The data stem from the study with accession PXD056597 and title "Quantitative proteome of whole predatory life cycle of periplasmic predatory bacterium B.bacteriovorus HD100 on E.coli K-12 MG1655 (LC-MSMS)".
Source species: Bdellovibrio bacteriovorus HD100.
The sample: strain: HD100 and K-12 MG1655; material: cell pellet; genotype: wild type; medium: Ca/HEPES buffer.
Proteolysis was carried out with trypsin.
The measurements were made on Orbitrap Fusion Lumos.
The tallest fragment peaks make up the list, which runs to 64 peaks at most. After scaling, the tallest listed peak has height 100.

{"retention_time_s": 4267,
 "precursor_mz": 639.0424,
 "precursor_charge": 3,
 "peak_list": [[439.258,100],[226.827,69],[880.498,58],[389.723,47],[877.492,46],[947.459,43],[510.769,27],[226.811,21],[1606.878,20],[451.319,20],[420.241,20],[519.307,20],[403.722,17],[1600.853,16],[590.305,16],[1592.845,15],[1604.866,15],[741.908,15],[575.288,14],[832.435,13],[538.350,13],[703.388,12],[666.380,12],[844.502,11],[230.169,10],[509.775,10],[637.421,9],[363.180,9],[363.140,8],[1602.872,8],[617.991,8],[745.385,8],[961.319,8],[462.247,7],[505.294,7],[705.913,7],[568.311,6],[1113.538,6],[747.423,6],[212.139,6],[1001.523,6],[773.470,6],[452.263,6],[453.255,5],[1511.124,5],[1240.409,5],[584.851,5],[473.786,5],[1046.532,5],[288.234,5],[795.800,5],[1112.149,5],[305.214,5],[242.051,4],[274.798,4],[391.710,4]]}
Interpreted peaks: 451.319 is y1 | 538.350 is y2 | 509.775 is b6(2+) | 637.421 is y3 | 505.294 is b2 | 705.913 is y9(2+) | 747.423 is b4 | 1001.523 is b6-NH3 | 452.263 is b5(2+) | 584.851 is y7(2+) | 305.214 is whole tag
Top hit: (+304.21)-AELERDLFVSK(+304.21)
Probability: 0.90
Chemical formula: C74[13C]14H145N17[15N]4O25
Monoisotopic mass: 1914.1072 Da
Matched intensity: 11%
Bonds covered: 7 of 10
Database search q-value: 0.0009
Protein match: Uncharacterized protein (Bd2455, Q6MKE3)
Location: 61-71